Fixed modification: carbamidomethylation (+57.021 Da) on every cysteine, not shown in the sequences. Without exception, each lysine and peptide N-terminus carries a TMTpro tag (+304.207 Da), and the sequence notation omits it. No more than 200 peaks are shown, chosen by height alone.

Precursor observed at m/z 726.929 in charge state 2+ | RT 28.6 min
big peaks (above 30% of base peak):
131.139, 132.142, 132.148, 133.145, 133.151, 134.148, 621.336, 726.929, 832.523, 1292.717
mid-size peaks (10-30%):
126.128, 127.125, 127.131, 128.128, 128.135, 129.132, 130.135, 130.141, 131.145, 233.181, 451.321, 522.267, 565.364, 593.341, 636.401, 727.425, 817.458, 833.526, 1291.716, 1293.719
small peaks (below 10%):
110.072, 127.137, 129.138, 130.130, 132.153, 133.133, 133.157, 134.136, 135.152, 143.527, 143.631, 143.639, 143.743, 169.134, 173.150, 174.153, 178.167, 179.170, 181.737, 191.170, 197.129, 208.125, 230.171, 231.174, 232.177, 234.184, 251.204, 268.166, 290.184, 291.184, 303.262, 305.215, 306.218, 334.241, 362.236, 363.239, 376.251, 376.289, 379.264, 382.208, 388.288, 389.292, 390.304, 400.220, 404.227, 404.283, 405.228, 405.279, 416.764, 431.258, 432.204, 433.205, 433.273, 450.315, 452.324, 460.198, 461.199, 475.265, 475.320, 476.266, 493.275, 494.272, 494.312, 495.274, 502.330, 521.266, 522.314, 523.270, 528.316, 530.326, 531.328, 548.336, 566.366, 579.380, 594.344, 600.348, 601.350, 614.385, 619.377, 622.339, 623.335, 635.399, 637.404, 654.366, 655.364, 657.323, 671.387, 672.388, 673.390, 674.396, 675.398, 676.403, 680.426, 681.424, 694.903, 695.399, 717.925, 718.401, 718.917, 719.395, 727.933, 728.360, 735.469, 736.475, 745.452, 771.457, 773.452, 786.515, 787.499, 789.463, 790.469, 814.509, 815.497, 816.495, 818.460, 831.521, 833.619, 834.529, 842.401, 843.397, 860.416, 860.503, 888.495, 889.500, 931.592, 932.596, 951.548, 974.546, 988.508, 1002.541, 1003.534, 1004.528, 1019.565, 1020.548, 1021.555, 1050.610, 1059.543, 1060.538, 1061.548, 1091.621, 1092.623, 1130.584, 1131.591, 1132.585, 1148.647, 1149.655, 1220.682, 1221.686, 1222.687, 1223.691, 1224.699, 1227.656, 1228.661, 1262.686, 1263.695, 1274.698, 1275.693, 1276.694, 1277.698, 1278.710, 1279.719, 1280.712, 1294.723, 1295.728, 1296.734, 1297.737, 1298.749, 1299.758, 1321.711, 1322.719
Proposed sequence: GCVPVANK
ID confidence: 99%
Modified residues: only the fixed ones
Formula: C51[13C]14H111N13[15N]4O17S
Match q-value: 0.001
Protein match: Sperm-associated antigen 7 (SPAG7, O75391)
Location: 190-197
Organism: Homo sapiens
Neutral mass: 1451.843 Da
Peptide ends: one end was not made by the enzyme
Order not fixed by the main ion series: none
Fragment assignments:
126.128,tag reporter
127.125,tag reporter
127.131,tag reporter
127.137,tag reporter
128.128,tag reporter
128.135,tag reporter
129.132,tag reporter
129.138,tag reporter
130.130,tag reporter
130.135,tag reporter
130.141,tag reporter
131.139,tag reporter
131.145,tag reporter
132.142,tag reporter
132.148,tag reporter
132.153,tag reporter
133.145,tag reporter
133.151,tag reporter
133.157,tag reporter
134.148,tag reporter
135.152,tag reporter
169.134,int. VP-CO
197.129,int. VP
268.166,int. PVA
305.215,tag ion
306.218,tag ion M+1
334.241,a1
362.236,b1
363.239,b1 M+1
382.208,int. PVAN
416.764,y5²⁺
451.321,y1
452.324,y1 M+1
494.272,a2
495.274,a2 M+1
522.267,b2
523.270,b2 M+1
548.336,y2-NH3
565.364,y2
566.366,y2 M+1
593.341,a3
594.344,a3 M+1
619.377,y3-NH3
621.336,b3
622.339,b3 M+1
636.401,y3
637.404,y3 M+1
717.925,prec-H2O²⁺
726.929,prec²⁺
727.425,prec²⁺ M+1
727.933,prec²⁺ M+2
735.469,y4
736.475,y4 M+1
789.463,a5
790.469,a5 M+1
815.497,y5-NH3
816.495,y5-NH3 M+1
817.458,b5
818.460,b5 M+1
832.523,y5
833.526,y5 M+1
834.529,y5 M+2
860.503,a6
888.495,b6
889.500,b6 M+1
931.592,y6
932.596,y6 M+1
974.546,a7
1002.541,b7
1091.621,y7
1092.623,y7 M+1

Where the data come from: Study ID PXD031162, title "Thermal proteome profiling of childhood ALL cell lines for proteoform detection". Origin (species): Homo sapiens. The sample: material: cells; health: childhood B cell precursor acute lymphoblastic leukemia; extract: soluble protein after heat treatment; fraction: 57. Protease: trypsin. Instrument: Q Exactive HF, HCD.